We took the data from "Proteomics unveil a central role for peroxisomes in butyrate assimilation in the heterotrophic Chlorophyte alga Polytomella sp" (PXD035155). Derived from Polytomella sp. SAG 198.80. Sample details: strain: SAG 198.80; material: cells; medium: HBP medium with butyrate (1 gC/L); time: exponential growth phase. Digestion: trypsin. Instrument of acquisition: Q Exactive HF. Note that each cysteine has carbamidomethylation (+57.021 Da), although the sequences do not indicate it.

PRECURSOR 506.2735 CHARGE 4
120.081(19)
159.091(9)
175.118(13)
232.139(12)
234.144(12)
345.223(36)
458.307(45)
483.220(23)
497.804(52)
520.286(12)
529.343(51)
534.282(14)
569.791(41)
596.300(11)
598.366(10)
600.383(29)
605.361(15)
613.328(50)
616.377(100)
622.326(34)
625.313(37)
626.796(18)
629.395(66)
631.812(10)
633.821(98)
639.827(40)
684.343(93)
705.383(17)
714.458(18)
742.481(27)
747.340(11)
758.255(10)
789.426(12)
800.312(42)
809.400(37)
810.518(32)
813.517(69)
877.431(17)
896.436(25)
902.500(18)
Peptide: KQDQIIQEHLQQWLSK - probable
Chemical formula: C90H144N26O27
Bond coverage: 5 of 15
Protein: C-22 sterol desaturase (PPAR00522_LOCUS12747, A0A7S0V0I1)
Matched peaks:
120.081(19) [b2-H2O++]
159.091(9) [imm W]
175.118(13) [?]
232.139(12) [?]
234.144(12) [y2]
345.223(36) [?]
458.307(45) [?]
483.220(23) [b4-NH3]
497.804(52) [?]
520.286(12) [y8++]
529.343(51) [?]
534.282(14) [?]
569.791(41) [?]
596.300(11) [b5-NH3]
598.366(10) [?]
600.383(29) [?]
605.361(15) [?]
613.328(50) [b5]
616.377(100) [?]
622.326(34) [?]
625.313(37) [?]
626.796(18) [?]
629.395(66) [?]
631.812(10) [?]
633.821(98) [?]
639.827(40) [y10-H2O++]
684.343(93) [?]
705.383(17) [y11++]
714.458(18) [?]
742.481(27) [?]
747.340(11) [?]
758.255(10) [?]
789.426(12) [y6]
800.312(42) [?]
809.400(37) [?]
810.518(32) [?]
813.517(69) [?]
877.431(17) [?]
896.436(25) [?]
902.500(18) [y7]